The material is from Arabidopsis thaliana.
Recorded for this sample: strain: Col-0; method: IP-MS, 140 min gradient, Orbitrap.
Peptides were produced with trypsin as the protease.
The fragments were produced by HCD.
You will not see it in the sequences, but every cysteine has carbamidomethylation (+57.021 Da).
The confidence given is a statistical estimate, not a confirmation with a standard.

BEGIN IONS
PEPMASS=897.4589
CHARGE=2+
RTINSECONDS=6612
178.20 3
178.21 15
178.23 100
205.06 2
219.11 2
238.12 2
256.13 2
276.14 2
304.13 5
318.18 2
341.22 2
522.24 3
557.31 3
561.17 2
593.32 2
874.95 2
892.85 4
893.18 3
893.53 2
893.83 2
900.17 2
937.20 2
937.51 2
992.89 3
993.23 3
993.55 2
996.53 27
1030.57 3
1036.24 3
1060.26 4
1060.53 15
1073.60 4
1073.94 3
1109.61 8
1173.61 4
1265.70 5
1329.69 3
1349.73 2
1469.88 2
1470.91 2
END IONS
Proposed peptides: {"FAVM[Oxidation]GVIPLGCLPM[Oxidation]TR": 0.90}
Formula: C79H132N20O21S3
Calculated monoisotopic mass: 1792.9038 Da
Mass error: -0.3 ppm
Backbone bonds with an ion: 6 of 15
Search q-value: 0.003
Observed mass: 1792.903 Da
Residues the ladder does not order: F1-A2, P8-R16
Fragment assignments: y(9)-CH4SO at 996.53; y(9) at 1060.53; y(10)-CH4SO at 1109.61; y(12)-CH4SO at 1265.70; y(10) at 1173.61; b(6)-CH4SO at 557.31; y(12) at 1329.69; b(5) at 522.24; b(3) at 318.18; b(2) at 219.11